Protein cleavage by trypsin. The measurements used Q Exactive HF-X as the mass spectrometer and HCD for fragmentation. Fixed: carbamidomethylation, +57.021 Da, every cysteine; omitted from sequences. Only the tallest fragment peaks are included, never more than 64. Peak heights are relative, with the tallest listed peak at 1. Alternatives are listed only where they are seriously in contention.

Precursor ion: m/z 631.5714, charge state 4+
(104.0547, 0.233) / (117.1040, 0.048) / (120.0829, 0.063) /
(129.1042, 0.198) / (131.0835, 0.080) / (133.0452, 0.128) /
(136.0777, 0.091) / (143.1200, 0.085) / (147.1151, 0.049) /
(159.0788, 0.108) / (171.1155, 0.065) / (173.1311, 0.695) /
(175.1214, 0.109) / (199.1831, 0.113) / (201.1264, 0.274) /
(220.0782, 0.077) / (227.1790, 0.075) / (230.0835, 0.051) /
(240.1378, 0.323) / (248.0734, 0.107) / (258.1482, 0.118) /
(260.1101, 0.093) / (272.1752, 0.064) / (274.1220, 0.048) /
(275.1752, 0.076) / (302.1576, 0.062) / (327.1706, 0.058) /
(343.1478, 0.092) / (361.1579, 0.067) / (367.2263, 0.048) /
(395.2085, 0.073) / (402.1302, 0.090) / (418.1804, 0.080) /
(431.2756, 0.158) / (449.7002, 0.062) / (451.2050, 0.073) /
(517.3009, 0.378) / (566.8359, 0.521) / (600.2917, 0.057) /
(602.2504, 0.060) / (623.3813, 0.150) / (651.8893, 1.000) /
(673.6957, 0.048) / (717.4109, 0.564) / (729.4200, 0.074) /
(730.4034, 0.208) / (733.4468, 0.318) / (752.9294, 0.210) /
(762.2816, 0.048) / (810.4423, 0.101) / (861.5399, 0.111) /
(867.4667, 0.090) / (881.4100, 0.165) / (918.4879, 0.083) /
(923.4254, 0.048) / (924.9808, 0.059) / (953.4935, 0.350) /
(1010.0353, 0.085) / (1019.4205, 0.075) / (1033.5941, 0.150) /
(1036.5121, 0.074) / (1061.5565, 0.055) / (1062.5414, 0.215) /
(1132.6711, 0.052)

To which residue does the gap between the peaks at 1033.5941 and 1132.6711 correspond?
Gap: 99.0770 | Match: valine (V) | Residue mass: 99.0684

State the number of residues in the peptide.
Residue count: 24.

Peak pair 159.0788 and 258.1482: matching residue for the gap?
The difference is 99.0694, which corresponds to valine (V), residue mass 99.0684.

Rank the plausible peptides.
GTVCSLGDNDAMGLVGDKPLKGYR (0.99)

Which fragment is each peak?
104.0547,imm M
131.0835,a2+
133.0452,imm C(cam)
136.0777,imm Y
143.1200,internal-LG-CO
159.0788,b2+
171.1155,internal-LG
173.1311,internal-TV-CO
175.1214,y1+
201.1264,internal-TV
220.0782,internal-CS-CO
240.1378,b3-H2O+
248.0734,internal-CS
258.1482,b3+
260.1101,internal-VC
302.1576,internal-MGL
343.1478,internal-TVC-H2O
361.1579,internal-TVC
367.2263,y6++
395.2085,y3+
402.1302,internal-GDND
418.1804,b4+
431.2756,y7++
517.3009,y9++
566.8359,y10++
600.2917,b6-H2O+
623.3813,y11++
651.8893,y12++
673.6957,y19+++
717.4109,y13++
733.4468,y6+
752.9294,y14++
810.4423,y15++
861.5399,y7+
867.4667,y16++
924.9808,y17++
953.4935,y18++
1010.0353,y19++
1019.4205,b10+
1033.5941,y9+
1132.6711,y10+